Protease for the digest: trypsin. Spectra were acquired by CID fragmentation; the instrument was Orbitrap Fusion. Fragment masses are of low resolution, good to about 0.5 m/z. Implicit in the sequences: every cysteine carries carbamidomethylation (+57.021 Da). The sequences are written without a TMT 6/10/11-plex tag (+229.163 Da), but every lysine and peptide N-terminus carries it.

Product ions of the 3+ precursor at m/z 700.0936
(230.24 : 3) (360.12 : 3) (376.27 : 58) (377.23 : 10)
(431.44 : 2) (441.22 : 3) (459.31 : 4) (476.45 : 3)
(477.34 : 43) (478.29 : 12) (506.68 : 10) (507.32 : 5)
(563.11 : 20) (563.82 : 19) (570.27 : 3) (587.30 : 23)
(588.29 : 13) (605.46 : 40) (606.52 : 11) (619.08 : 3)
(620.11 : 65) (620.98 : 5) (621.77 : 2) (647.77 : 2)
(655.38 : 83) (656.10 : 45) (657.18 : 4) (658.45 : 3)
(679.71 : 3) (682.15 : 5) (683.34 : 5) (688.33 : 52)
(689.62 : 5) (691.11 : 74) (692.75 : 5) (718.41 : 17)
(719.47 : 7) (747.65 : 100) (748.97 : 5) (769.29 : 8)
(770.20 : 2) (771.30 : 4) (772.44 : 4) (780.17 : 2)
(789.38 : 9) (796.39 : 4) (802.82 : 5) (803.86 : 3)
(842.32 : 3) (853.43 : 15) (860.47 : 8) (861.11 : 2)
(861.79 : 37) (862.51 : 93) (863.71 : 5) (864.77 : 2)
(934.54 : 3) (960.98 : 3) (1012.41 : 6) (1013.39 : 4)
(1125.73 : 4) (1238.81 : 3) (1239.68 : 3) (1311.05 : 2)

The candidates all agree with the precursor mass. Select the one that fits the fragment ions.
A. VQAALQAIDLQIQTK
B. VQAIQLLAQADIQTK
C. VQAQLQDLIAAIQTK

C. Count of matched b and y ions: 5 for A, 6 for B and 12 for C.

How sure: 99%
Fragment assignments:
b12²⁺: 747.65
b10²⁺: 655.38
b11²⁺: 691.11
b9²⁺: 620.11
y1: 376.27
y2: 477.34
y3: 605.46
b14²⁺: 861.79
y3-H2O: 587.30
b8²⁺: 563.11
y4: 718.41
b14-H2O²⁺ or b14-NH3²⁺: 853.43
y2 iso1: 478.29
y3 iso1: 606.52
y1 iso1: 377.23
b7²⁺: 506.68
y5: 789.38
y6: 860.47
b5: 769.29
y4 iso1: 719.47
b7: 1012.41
y5-NH3: 772.44
y2-H2O: 459.31
b7 iso1: 1013.39
b8: 1125.73
b9: 1238.81
b5 iso1: 770.20